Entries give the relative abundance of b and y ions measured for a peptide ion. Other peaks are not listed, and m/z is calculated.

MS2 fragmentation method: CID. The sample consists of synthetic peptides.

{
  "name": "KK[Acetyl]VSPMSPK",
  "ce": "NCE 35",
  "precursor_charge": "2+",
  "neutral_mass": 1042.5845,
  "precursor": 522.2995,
  "ions": [[243.158, 2, "b_4++"], [244.166, 37, "y_2"], [299.208, 23, "b_2"], [331.198, 13, "y_3"], [357.204, 5, "b_6++"], [398.276, 13, "b_3"], [400.720, 4, "b_7++"], [449.247, 5, "b_8++"], [458.252, 26, "y_8++"], [462.238, 2, "y_4"], [485.308, 10, "b_4"], [559.291, 18, "y_5"], [646.323, 47, "y_6"], [713.401, 16, "b_6"], [745.391, 90, "y_7"], [800.433, 55, "b_7"], [897.486, 13, "b_8"], [915.497, 100, "y_8"]]
}

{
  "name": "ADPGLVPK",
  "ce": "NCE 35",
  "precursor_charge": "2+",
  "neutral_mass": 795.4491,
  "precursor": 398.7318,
  "ions": [[187.071, 10, "b_2"], [244.166, 2, "y_2"], [305.700, 100, "y_6++"], [343.234, 1, "y_3"], [454.230, 1, "b_5"], [553.298, 2, "b_6"], [610.392, 28, "y_6"]]
}

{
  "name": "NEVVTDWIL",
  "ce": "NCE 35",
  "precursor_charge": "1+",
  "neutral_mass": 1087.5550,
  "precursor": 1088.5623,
  "ions": [[343.161, 4, "b_3"], [442.230, 4, "b_4"], [543.277, 2, "b_5"], [647.340, 5, "y_5"], [658.304, 7, "b_6"], [746.408, 3, "y_6"], [844.384, 40, "b_7"], [845.477, 2, "y_7"], [957.468, 100, "b_8"]]
}

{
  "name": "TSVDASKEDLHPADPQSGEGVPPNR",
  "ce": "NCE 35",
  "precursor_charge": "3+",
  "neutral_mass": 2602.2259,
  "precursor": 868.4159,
  "ions": [[288.155, 2, "b_3"], [384.704, 1, "y_7++"], [386.215, 4, "y_3"], [403.182, 11, "b_4"], [456.730, 6, "y_9++"], [467.212, 2, "b_9++"], [474.219, 1, "b_5"], [483.267, 69, "y_4"], [520.760, 5, "y_10++"], [561.251, 4, "b_6"], [569.286, 23, "y_11++"], [582.336, 2, "y_5"], [592.283, 16, "b_11++"], [626.799, 5, "y_12++"], [639.357, 22, "y_6"], [640.810, 7, "b_12++"], [662.318, 5, "y_13++"], [676.328, 10, "b_13++"], [689.346, 5, "b_7"], [710.844, 34, "y_14++"], [733.842, 95, "b_14++"], [768.400, 11, "y_7"], [779.374, 17, "y_15++"], [782.368, 12, "b_15++"], [818.389, 10, "b_8"], [825.421, 22, "y_8"], [835.916, 83, "y_16++"], [846.397, 39, "b_16++"], [889.913, 4, "b_17++"], [893.429, 4, "y_17++"], [912.453, 16, "y_9"], [918.424, 5, "b_18++"], [933.416, 39, "b_9"], [957.951, 18, "y_18++"], [982.945, 6, "b_19++"], [1011.456, 1, "b_20++"], [1021.998, 8, "y_19++"], [1046.500, 10, "b_10"], [1060.990, 29, "b_21++"], [1065.514, 30, "y_20++"], [1101.033, 31, "y_21++"], [1109.517, 6, "b_22++"], [1137.565, 100, "y_11"], [1158.043, 7, "b_23++"], [1183.559, 52, "b_11"], [1215.064, 5, "b_24++"], [1251.596, 2, "y_24++"], [1252.592, 12, "y_12"], [1323.629, 5, "y_13"], [1351.649, 1, "b_13"], [1420.682, 25, "y_14"], [1466.676, 13, "b_14"]]
}

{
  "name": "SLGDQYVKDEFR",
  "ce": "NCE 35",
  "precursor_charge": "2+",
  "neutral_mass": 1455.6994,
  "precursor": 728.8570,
  "ions": [[258.145, 2, "b_3"], [322.187, 53, "y_2"], [373.172, 7, "b_4"], [451.230, 35, "y_3"], [478.745, 3, "y_7++"], [501.230, 4, "b_5"], [542.775, 33, "y_8++"], [566.257, 58, "y_4"], [600.288, 16, "y_9++"], [628.799, 100, "y_10++"], [664.294, 8, "b_6"], [685.341, 15, "y_11++"], [694.352, 63, "y_5"], [763.362, 9, "b_7"], [793.420, 48, "y_6"], [891.457, 3, "b_8"], [956.484, 44, "y_7"], [1006.484, 27, "b_9"], [1084.542, 14, "y_8"], [1135.527, 40, "b_10"], [1199.569, 3, "y_9"], [1256.591, 17, "y_10"], [1282.595, 4, "b_11"]]
}

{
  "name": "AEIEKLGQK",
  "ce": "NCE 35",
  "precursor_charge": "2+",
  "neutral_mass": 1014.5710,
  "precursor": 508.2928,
  "ions": [[147.113, 2, "y_1"], [201.087, 29, "b_2"], [275.171, 1, "y_2"], [286.158, 3, "b_5++"], [287.190, 1, "y_5++"], [314.171, 8, "b_3"], [332.193, 16, "y_3"], [342.700, 1, "b_6++"], [351.711, 3, "y_6++"], [371.211, 2, "b_7++"], [408.253, 100, "y_7++"], [435.240, 6, "b_8++"], [443.214, 11, "b_4"], [445.277, 23, "y_4"], [472.774, 25, "y_8++"], [571.309, 3, "b_5"], [573.372, 37, "y_5"], [684.393, 18, "b_6"], [702.414, 53, "y_6"], [741.414, 3, "b_7"], [815.499, 49, "y_7"], [869.473, 18, "b_8"]]
}

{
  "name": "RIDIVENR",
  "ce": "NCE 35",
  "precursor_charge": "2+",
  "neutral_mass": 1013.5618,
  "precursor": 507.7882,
  "ions": [[175.119, 5, "y_1"], [289.162, 20, "y_2"], [299.190, 1, "b_5++"], [385.219, 15, "b_3"], [418.204, 5, "y_3"], [420.732, 6, "b_7++"], [429.738, 1, "y_7++"], [498.303, 100, "b_4"], [597.372, 25, "b_5"], [630.357, 15, "y_5"], [726.414, 22, "b_6"], [745.384, 3, "y_6"], [840.457, 18, "b_7"], [858.468, 4, "y_7"]]
}

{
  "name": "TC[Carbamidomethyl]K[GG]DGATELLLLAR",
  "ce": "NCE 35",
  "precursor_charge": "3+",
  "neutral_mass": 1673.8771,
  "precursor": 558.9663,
  "ions": [[175.119, 4, "y_1"], [246.156, 29, "y_2"], [262.086, 4, "b_2"], [293.208, 2, "y_5++"], [349.750, 4, "y_6++"], [359.240, 64, "y_3"], [374.158, 3, "b_6++"], [414.271, 2, "y_7++"], [424.682, 3, "b_7++"], [464.795, 6, "y_8++"], [472.324, 100, "y_4"], [489.203, 13, "b_8++"], [504.223, 3, "b_3"], [528.824, 3, "y_10++"], [545.745, 45, "b_9++"], [585.408, 64, "y_5"], [586.338, 17, "y_11++"], [602.287, 46, "b_10++"], [619.250, 3, "b_4"], [658.829, 38, "b_11++"], [676.272, 2, "b_5"], [698.492, 28, "y_6"], [707.407, 15, "y_12++"], [715.371, 28, "b_12++"], [747.309, 16, "b_6"], [750.890, 5, "b_13++"], [827.535, 5, "y_7"], [848.357, 5, "b_7"], [928.583, 2, "y_8"], [977.399, 5, "b_8"], [1090.483, 4, "b_9"]]
}

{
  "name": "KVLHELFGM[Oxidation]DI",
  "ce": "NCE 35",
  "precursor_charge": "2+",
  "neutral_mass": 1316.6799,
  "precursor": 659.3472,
  "ions": [[247.129, 3, "y_2"], [341.255, 7, "b_3"], [394.164, 3, "y_3"], [434.258, 3, "b_7++"], [451.186, 9, "y_4"], [462.769, 4, "b_8++"], [478.314, 16, "b_4"], [489.223, 2, "y_8++"], [536.286, 25, "b_9++"], [593.800, 100, "b_10++"], [595.300, 24, "y_10++"], [598.254, 24, "y_5"], [607.356, 15, "b_5"], [711.338, 10, "y_6"], [720.440, 26, "b_6"], [840.381, 7, "y_7"], [867.509, 35, "b_7"], [924.530, 6, "b_8"], [977.440, 15, "y_8"], [1071.566, 3, "b_9"], [1090.524, 5, "y_9"], [1186.593, 1, "b_10"], [1189.592, 2, "y_10"]]
}

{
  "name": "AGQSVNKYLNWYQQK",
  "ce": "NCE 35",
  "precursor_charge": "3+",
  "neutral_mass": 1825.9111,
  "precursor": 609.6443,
  "ions": [[257.124, 9, "b_3"], [275.171, 5, "y_2"], [283.650, 1, "y_4++"], [343.185, 2, "b_7++"], [344.156, 5, "b_4"], [376.690, 9, "y_5++"], [403.230, 14, "y_3"], [424.717, 5, "b_8++"], [433.711, 24, "y_6++"], [443.225, 13, "b_5"], [481.259, 30, "b_9++"], [490.253, 8, "y_7++"], [538.280, 22, "b_10++"], [557.268, 7, "b_6"], [566.293, 67, "y_4"], [571.785, 9, "y_8++"], [631.320, 39, "b_11++"], [635.833, 6, "y_9++"], [685.363, 12, "b_7"], [692.854, 89, "y_10++"], [712.852, 16, "b_12++"], [742.388, 45, "y_11++"], [752.373, 40, "y_5"], [776.881, 17, "b_13++"], [785.904, 100, "y_12++"], [840.910, 32, "b_14++"], [848.426, 22, "b_8"], [849.934, 29, "y_13++"], [866.416, 50, "y_6"], [878.444, 6, "y_14++"], [961.510, 17, "b_9"], [979.500, 5, "y_7"], [1075.553, 10, "b_10"], [1261.632, 1, "b_11"]]
}

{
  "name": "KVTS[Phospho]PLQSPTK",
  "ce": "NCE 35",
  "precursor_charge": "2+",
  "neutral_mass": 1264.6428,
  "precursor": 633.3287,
  "ions": [[228.171, 5, "b_2"], [248.160, 2, "y_2"], [280.656, 2, "y_5++"], [297.138, 2, "b_5++"], [329.218, 6, "b_3"], [345.213, 16, "y_3"], [432.245, 59, "y_4"], [461.226, 4, "b_8++"], [496.217, 2, "b_4"], [509.752, 2, "b_9++"], [519.747, 4, "y_9++"], [560.304, 11, "y_5"], [569.281, 9, "y_10++"], [593.269, 7, "b_5"], [673.388, 3, "y_6"], [706.354, 5, "b_6"], [770.441, 100, "y_7"], [834.412, 36, "b_7"], [921.444, 9, "b_8"], [937.439, 12, "y_8"], [1038.487, 20, "y_9"], [1119.545, 5, "b_10"], [1137.555, 13, "y_10"]]
}

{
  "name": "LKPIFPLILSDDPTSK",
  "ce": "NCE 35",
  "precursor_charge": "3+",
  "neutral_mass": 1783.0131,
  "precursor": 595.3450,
  "ions": [[242.186, 9, "b_2"], [335.193, 1, "y_3"], [339.239, 1, "b_3"], [348.726, 3, "b_6++"], [375.169, 5, "y_7++"], [405.268, 10, "b_7++"], [432.245, 50, "y_4"], [452.323, 4, "b_4"], [461.810, 65, "b_8++"], [488.253, 14, "y_9++"], [518.352, 71, "b_9++"], [547.272, 13, "y_5"], [561.868, 33, "b_10++"], [599.392, 3, "b_5"], [619.381, 13, "b_11++"], [662.299, 42, "y_6"], [666.856, 6, "y_12++"], [676.895, 16, "b_12++"], [749.331, 100, "y_7"], [771.924, 46, "y_14++"], [775.945, 3, "b_14++"], [809.528, 18, "b_7"], [819.461, 3, "b_15++"], [862.415, 46, "y_8"], [922.612, 36, "b_8"], [975.499, 8, "y_9"], [1035.697, 4, "b_9"]]
}

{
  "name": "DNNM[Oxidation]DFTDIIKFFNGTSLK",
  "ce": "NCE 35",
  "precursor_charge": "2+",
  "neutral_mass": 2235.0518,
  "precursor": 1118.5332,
  "ions": [[491.155, 7, "b_4"], [505.298, 11, "y_5"], [606.182, 4, "b_5"], [619.341, 18, "y_6"], [735.832, 4, "b_12++"], [753.251, 4, "b_6"], [766.409, 36, "y_7"], [815.946, 7, "y_14++"], [854.299, 7, "b_7"], [913.478, 68, "y_8"], [969.325, 11, "b_8"], [1003.998, 18, "y_17++"], [1041.573, 61, "y_9"], [1061.020, 100, "y_18++"], [1082.410, 11, "b_9"], [1154.657, 36, "y_10"], [1195.494, 7, "b_10"], [1267.741, 39, "y_11"], [1382.768, 18, "y_12"], [1470.657, 11, "b_12"], [1483.816, 21, "y_13"], [1617.725, 4, "b_13"], [1630.884, 18, "y_14"], [1745.911, 4, "y_15"]]
}

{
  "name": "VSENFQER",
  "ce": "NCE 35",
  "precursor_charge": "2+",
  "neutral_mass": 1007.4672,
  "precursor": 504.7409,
  "ions": [[175.119, 13, "y_1"], [187.108, 26, "b_2"], [290.148, 2, "y_4++"], [304.162, 40, "y_2"], [316.150, 5, "b_3"], [347.169, 2, "y_5++"], [411.691, 32, "y_6++"], [430.193, 15, "b_4"], [432.220, 71, "y_3"], [455.207, 55, "y_7++"], [577.262, 14, "b_5"], [579.289, 47, "y_4"], [693.331, 83, "y_5"], [705.320, 6, "b_6"], [822.374, 100, "y_6"], [834.363, 5, "b_7"], [909.406, 52, "y_7"]]
}